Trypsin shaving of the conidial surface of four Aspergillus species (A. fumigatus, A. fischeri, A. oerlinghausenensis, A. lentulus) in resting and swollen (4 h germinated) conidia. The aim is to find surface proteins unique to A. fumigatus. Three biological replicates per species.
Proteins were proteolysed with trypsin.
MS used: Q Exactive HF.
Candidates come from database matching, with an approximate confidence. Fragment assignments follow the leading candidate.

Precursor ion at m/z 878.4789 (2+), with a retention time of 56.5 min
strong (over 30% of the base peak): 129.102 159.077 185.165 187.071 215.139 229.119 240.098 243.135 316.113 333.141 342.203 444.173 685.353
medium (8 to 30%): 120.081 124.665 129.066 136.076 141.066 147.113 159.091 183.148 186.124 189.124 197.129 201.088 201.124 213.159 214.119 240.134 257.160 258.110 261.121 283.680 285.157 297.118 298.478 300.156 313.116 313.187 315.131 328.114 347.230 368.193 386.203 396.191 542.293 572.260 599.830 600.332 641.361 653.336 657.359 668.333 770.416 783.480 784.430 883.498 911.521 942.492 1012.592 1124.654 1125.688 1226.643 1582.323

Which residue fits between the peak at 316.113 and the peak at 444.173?
For a gap of 128.060, the match is glutamine (Q), with residue mass 128.059.

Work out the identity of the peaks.
y2 +VA	189.12
b2 +DA	187.07
b3 +E	316.11
b4 +Q	444.17
b6 +KI	685.35
b8 +KE	942.49
b12	1226.64
b15^2 +VEL	784.43
b6-NH3	668.33
a2	159.08
a6	657.36
GGV internal	214.12
EAG-H2O internal	240.10
EAG internal	258.11
AGGV internal	285.16
GGVV internal	313.19
EAGG internal	315.13
VEL internal	342.20
EQK-H2O internal	368.19
EQK internal	386.20

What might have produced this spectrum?
DAEQKIKEAGGVVELVA
Match probability: 99%

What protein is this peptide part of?
ATP-dependent DNA helicase CHL1 (IFM46972_01914, A0A8H3NA73, Aspergillus udagawae), residues 991 to 1007; it is shared, with other genes numbering 5.

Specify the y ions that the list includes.
y2.

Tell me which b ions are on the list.
b2, b3, b4, b6, b8, b12 and b15.

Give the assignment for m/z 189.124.
At m/z 189.124 the ion is y2, which denotes the last 2 residues (VA), charge 1+.